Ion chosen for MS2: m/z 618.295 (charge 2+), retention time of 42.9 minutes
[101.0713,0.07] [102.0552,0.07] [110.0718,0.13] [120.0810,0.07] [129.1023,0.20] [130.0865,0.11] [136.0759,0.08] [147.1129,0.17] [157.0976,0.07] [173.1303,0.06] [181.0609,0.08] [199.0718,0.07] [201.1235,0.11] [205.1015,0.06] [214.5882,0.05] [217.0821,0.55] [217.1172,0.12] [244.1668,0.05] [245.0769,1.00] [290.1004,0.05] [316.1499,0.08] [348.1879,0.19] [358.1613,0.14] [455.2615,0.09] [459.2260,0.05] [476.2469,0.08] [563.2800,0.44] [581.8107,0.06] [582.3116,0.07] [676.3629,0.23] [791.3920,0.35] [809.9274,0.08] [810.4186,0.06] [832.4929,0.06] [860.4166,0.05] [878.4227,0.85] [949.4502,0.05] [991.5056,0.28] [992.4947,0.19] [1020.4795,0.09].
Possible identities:
#1 DELSDISQGGSK, probability 99%
PTMs: none; Formula: C49H82N14O23; Share of listed intensity explained: 78%; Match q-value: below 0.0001; Order taken from the database: D1-E2, G9-S11
Interpreted peaks: 147.1129 y1 +K | 348.1879 y4 +GGS | 476.2469 y5 +Q | 563.2800 y6 +S | 676.3629 y7 +I | 791.3920 y8 +D | 878.4227 y9 +S | 991.5056 y10 +L | 245.0769 b2 +DE | 358.1613 b3 +L | 129.1023 y1-H2O | 130.0865 y1-NH3 | 217.1172 y2-NH3 | 860.4166 y9-H2O | 217.0821 a2 | 173.1303 LS-CO internal | 201.1235 LS internal | 316.1499 LSD internal | 101.0713 imm(Q) | 102.0552 imm(E)

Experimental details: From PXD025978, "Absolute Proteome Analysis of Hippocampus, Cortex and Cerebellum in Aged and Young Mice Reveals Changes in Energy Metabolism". Source organism: Mus musculus. The sample: strain: C57BL/10J; extract: SDS lysate, MED FASP LysC and trypsin digest. Peptides were produced with trypsin as the protease. Precursors were fragmented using HCD; instrument: Q Exactive HF.